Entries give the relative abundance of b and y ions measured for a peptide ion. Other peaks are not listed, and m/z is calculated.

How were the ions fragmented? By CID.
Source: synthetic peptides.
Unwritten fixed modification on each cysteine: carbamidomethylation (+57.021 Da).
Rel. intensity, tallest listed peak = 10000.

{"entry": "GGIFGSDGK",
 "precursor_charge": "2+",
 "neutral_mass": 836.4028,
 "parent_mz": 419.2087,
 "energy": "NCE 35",
 "mass": [204.134, 228.134, 305.645, 319.161, 362.187, 375.203, 390.698, 406.193, 432.224, 463.215, 519.256, 610.283, 634.283, 723.367],
 "h": [300, 2900, 300, 200, 2900, 2800, 200, 600, 300, 6299, 200, 10000, 400, 100],
 "label": ["y2", "b3", "y6^2", "y3", "y7^2", "b4", "y8^2", "y4", "b5", "y5", "b6", "y6", "b7", "y7"]}

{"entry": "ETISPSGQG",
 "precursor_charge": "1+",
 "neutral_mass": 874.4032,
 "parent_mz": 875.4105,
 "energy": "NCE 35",
 "mass": [348.151, 445.204, 532.236, 615.298, 645.320, 672.320, 746.368, 800.378],
 "h": [100, 10000, 6802, 300, 1200, 600, 200, 3501],
 "label": ["y4", "y5", "y6", "b6", "y7", "b7", "y8", "b8"]}

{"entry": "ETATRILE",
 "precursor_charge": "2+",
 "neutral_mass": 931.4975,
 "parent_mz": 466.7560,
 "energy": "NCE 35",
 "mass": [148.060, 231.098, 261.145, 265.668, 302.135, 316.192, 336.687, 351.711, 374.229, 393.229, 402.235, 403.182, 530.330, 559.283, 631.377, 672.367, 702.414, 785.452],
 "h": [10000, 833, 9165, 278, 1111, 278, 555, 1666, 1945, 1945, 278, 833, 4722, 555, 2778, 2500, 3889, 5000],
 "label": ["y1", "b2", "y2", "y4^2", "b3", "y5^2", "b6^2", "y6^2", "y3", "b7^2", "y7^2", "b4", "y4", "b5", "y5", "b6", "y6", "b7"]}

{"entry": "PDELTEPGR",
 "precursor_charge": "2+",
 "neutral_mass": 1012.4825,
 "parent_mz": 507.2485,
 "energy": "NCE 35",
 "mass": [175.119, 213.087, 329.193, 342.130, 455.214, 458.236, 458.722, 556.261, 559.283, 672.367, 685.304, 801.410, 916.437],
 "h": [200, 2500, 5898, 3301, 4199, 3799, 300, 1200, 10000, 3799, 2300, 4700, 1600],
 "label": ["y1", "b2", "y3", "b3", "b4", "y4", "y8^2", "b5", "y5", "y6", "b6", "y7", "y8"]}

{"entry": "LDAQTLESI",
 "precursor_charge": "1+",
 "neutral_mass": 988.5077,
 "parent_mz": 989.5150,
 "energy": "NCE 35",
 "mass": [348.177, 428.214, 529.262, 562.308, 642.346, 690.367, 761.404, 771.388, 858.420, 876.431],
 "h": [100, 900, 1801, 1200, 5498, 700, 1300, 10000, 7998, 1100],
 "label": ["y3", "b4", "b5", "y5", "b6", "y6", "y7", "b7", "b8", "y8"]}

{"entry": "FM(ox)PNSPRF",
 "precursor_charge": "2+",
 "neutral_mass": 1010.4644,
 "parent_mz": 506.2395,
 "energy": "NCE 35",
 "mass": [166.086, 295.111, 359.188, 419.240, 423.700, 432.705, 717.368, 846.393],
 "h": [500, 2800, 600, 200, 700, 400, 10000, 500],
 "label": ["y1", "b2", "y6^2", "y3", "b7^2", "y7^2", "y6", "b7"]}

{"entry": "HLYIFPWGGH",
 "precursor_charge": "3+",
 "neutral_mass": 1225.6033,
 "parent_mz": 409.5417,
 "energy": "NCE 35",
 "mass": [270.120, 277.130, 337.687, 350.664, 386.213, 456.199, 479.253, 527.298, 553.252, 674.366],
 "h": [500, 10000, 3301, 800, 600, 1100, 400, 6602, 7998, 3899],
 "label": ["y3", "y5^2", "b5^2", "y6^2", "b6^2", "y4", "b7^2", "b4", "y5", "b5"]}

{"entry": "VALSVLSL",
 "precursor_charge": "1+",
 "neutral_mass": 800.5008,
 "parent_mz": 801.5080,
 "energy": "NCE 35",
 "mass": [332.218, 371.229, 431.286, 470.297, 518.318, 583.381, 631.403, 670.413, 702.440],
 "h": [656, 1476, 984, 6064, 656, 10000, 1803, 4263, 820],
 "label": ["y3", "b4", "y4", "b5", "y5", "b6", "y6", "b7", "y7"]}

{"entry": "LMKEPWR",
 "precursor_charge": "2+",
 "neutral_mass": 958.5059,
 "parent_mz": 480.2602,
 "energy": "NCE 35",
 "mass": [175.119, 245.132, 358.198, 361.198, 373.227, 393.204, 423.718, 458.251, 502.269, 587.294, 715.389, 785.401, 846.429],
 "h": [400, 800, 10000, 200, 600, 200, 3601, 7300, 3501, 5698, 7900, 300, 700],
 "label": ["y1", "b2", "y5^2", "y2", "b3", "b6^2", "y6^2", "y3", "b4", "y4", "y5", "b6", "y6"]}

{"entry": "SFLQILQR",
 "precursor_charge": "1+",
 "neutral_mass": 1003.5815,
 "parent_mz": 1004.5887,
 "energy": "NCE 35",
 "mass": [303.178, 348.192, 416.262, 476.250, 529.346, 589.334, 657.404, 702.419, 770.488, 830.477, 917.557],
 "h": [2500, 5098, 3301, 6499, 3701, 10000, 2600, 2800, 900, 1400, 200],
 "label": ["y2", "b3", "y3", "b4", "y4", "b5", "y5", "b6", "y6", "b7", "y7"]}

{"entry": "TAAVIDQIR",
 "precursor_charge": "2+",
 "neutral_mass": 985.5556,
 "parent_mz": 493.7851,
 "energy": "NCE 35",
 "mass": [173.092, 175.119, 244.129, 288.203, 322.690, 343.198, 372.224, 407.743, 416.262, 443.261, 456.282, 531.289, 571.309, 644.373, 699.367, 743.441, 812.451, 814.478],
 "h": [1400, 500, 2700, 600, 100, 3301, 200, 1500, 600, 200, 1801, 3999, 400, 10000, 500, 2700, 800, 4399],
 "label": ["b2", "y1", "b3", "y2", "y5^2", "b4", "y6^2", "y7^2", "y3", "y8^2", "b5", "y4", "b6", "y5", "b7", "y6", "b8", "y7"]}